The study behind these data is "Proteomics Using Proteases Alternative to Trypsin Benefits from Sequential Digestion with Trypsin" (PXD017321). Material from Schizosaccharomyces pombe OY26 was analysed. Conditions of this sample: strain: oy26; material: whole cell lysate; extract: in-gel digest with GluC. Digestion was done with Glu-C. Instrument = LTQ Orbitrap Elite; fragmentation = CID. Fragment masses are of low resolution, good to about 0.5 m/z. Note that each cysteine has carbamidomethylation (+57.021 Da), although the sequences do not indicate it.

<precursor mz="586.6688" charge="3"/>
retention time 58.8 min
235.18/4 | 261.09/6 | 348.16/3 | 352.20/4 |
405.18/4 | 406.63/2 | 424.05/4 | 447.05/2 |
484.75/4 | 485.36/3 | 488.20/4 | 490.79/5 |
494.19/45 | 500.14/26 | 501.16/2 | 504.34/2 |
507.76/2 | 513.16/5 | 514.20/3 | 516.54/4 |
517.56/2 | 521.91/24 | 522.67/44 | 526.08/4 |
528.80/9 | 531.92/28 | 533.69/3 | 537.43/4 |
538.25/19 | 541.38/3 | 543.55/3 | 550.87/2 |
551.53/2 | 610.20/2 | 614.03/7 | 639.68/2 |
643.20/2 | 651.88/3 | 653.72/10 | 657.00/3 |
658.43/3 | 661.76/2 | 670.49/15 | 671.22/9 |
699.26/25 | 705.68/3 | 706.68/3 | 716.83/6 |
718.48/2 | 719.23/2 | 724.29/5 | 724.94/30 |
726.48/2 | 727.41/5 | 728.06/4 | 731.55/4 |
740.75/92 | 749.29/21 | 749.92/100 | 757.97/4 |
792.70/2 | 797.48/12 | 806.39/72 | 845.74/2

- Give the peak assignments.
    261.09 y2
  500.14 b14+++
  521.91 b9++
  670.49 b12++
  699.26 b13++
  718.48 b6
  740.75 b14-H2O++ or b14-NH3++
  749.92 b14++
  806.39 b15++

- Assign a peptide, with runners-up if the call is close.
  ARFSKKQPVPSLGTIE
How sure: almost certain

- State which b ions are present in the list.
  b6, b9, b12, b13, b14 and b15.